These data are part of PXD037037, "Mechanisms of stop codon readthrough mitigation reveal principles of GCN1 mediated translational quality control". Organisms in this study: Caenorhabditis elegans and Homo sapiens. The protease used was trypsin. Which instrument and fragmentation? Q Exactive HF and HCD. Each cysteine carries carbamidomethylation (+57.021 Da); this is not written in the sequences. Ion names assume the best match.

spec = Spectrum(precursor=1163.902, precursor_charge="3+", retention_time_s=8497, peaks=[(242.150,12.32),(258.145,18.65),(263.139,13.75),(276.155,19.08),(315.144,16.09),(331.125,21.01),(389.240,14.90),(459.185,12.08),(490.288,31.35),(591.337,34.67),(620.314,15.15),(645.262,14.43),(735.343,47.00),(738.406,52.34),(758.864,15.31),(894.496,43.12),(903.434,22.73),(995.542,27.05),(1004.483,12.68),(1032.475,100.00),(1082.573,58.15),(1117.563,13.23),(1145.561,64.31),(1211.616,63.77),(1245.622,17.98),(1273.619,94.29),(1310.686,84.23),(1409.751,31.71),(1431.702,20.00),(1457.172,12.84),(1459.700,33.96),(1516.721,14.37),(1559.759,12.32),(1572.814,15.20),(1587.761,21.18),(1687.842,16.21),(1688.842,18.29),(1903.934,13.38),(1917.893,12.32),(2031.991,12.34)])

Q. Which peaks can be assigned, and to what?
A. 242.150 internal IQ, 258.145 y2-H2O, 263.139 b2, 276.155 y2, 315.144 internal QW, 331.125 internal SGAD, 389.240 y3, 490.288 y4, 591.337 y5, 620.314 b5, 735.343 b6, 738.406 y6, 758.864 b13^2, 894.496 y8, 903.434 b8, 995.542 y9, 1004.483 a9, 1032.475 b9, 1082.573 y10, 1117.563 a10, 1145.561 b10, 1211.616 y11, 1245.622 a11, 1273.619 b11, 1310.686 y12, 1409.751 y13, 1431.702 a12, 1459.700 b12, 1516.721 b13, 1559.759 a14, 1572.814 y14, 1587.761 b14, 1687.842 y15, 1688.842 y15 M+1

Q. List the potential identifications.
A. VYNSRDPAEIQWGASGADYVVESTGVFTTIEK
Confidence: almost certain